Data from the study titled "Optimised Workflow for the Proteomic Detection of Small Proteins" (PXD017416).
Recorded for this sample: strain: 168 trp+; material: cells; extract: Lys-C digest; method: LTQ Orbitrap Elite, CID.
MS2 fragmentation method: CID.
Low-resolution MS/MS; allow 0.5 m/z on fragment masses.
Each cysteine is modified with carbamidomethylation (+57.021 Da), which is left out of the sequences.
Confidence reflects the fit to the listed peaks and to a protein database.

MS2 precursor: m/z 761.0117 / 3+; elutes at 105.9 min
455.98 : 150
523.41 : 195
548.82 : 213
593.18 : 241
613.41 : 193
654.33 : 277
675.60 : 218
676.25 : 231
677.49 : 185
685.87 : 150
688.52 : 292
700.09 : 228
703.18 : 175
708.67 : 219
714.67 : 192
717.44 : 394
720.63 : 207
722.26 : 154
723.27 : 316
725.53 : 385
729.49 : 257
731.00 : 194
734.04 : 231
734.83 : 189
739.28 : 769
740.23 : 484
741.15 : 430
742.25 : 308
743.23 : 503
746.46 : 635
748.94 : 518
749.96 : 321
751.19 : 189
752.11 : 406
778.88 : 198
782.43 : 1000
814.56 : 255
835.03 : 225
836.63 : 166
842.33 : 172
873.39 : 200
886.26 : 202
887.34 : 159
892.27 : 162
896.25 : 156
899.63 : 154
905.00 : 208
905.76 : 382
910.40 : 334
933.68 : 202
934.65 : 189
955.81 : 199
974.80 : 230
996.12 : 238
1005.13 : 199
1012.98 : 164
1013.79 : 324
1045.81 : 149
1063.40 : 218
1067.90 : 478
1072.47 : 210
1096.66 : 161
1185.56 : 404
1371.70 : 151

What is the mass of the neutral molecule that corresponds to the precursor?
2280.013 Da = 3 × (m/z − 1.00728).

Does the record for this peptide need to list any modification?
No, none to report.

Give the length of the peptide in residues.
20 residues.

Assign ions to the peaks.
y8²⁺ (455.98), y4 (523.41), y9²⁺ (548.82), b11²⁺ (593.18), b6 (613.41), y5 (654.33), y12²⁺ (720.63), b7-H2O (723.27), y6 (725.53), b14²⁺ (778.88), y7 (782.43), b15²⁺ (814.56), y14²⁺ (835.03), b8 (842.33), y15²⁺ (899.63), y8 (910.40), y17²⁺ (1005.13), b19²⁺ (1067.90), b10 (1072.47), y9 (1096.66), b11 (1185.56), b12 (1371.70)

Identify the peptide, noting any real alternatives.
SANPNEQTDDLWQGAMTQFK
Confidence: firm, 99%
Alternatives: nothing close